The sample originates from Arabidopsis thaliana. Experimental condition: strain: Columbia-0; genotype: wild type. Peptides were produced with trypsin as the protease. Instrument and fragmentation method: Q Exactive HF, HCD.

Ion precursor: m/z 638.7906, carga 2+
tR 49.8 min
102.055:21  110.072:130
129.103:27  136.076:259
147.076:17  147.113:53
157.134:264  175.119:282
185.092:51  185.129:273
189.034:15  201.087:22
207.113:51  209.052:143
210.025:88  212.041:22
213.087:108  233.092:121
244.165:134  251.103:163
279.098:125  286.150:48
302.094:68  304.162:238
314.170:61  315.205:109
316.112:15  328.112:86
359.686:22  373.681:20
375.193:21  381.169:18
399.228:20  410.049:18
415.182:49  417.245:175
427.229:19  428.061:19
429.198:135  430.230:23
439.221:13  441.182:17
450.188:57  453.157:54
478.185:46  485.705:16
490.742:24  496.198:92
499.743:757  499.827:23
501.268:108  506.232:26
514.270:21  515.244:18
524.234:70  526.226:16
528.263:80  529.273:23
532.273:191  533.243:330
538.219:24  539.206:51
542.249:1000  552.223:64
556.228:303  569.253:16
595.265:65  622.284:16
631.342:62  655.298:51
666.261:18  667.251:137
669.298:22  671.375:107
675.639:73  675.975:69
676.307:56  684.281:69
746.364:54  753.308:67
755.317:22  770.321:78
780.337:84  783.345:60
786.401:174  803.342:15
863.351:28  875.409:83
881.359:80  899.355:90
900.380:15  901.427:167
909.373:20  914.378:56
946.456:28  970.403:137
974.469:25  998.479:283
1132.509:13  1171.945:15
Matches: {"YDPDDGLADAPK": "firm"}
Modifications: none
Chemical formula: C55H81N13O22
Monoisotopic mass: 1275.5619 Da
Precursor error: +3.7 ppm
Precursor neutral mass: 1275.567 Da
Labelled peaks:
129.103,y1-H2O
136.076,imm(Y)
147.113,y1
244.165,y2
251.103,a2
279.098,b2
315.205,y3
328.112,internal DPD
430.230,y4
490.742,y10-H2O^2
499.743,y10^2
501.268,y5
671.375,y7
786.401,y8
901.427,y9
998.479,y10